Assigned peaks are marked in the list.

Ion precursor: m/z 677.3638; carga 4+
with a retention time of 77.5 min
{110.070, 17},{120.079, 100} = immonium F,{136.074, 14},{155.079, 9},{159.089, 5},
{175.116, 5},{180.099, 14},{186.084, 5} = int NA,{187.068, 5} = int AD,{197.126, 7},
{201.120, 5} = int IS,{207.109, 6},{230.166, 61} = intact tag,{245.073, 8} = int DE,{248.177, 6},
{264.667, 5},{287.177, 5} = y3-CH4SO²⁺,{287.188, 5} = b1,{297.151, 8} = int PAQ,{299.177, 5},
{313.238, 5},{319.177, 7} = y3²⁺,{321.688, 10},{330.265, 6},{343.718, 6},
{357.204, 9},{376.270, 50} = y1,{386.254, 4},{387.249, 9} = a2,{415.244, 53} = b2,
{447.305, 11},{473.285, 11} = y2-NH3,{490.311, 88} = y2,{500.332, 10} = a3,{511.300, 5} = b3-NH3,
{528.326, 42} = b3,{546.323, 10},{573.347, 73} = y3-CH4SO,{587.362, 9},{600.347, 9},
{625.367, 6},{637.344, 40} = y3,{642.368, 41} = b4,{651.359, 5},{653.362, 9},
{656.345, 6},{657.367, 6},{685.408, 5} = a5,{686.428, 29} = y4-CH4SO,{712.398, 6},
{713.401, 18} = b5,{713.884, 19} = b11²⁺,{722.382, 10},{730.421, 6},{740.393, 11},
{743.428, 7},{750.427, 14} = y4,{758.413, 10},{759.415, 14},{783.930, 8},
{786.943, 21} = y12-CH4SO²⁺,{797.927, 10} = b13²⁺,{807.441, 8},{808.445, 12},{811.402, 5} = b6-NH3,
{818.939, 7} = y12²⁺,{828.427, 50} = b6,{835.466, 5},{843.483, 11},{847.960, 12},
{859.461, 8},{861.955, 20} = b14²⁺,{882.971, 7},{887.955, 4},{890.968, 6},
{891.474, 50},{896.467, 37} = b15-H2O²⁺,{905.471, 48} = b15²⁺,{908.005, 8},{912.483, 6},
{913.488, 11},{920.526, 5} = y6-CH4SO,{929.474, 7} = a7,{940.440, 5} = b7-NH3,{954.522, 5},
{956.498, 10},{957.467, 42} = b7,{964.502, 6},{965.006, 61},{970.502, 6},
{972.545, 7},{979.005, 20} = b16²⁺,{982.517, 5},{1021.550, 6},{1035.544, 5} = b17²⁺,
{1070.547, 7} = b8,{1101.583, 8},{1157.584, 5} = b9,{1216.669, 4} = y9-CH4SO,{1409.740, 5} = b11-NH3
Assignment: [TMT6plex]-GQLNADEISLRPAQSFLM[Oxidation]NK[TMT6plex]
Estimated probability: 0.99
Chemical formula: C112[13C]8H198N30[15N]2O36S; Monoisotopic mass: 2705.4576 Da; Cleavages seen: 17 of 19; Species: Mus musculus; Order not fixed by the main ion series: L10-R11, P12-A13

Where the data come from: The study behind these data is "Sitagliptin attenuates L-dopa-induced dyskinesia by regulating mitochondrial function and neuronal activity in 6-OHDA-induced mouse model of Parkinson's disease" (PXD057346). The biological material was derived from Mus musculus. The enzyme used for digestion was trypsin. The instrument in this experiment was Orbitrap Exploris 240; ions were fragmented by HCD.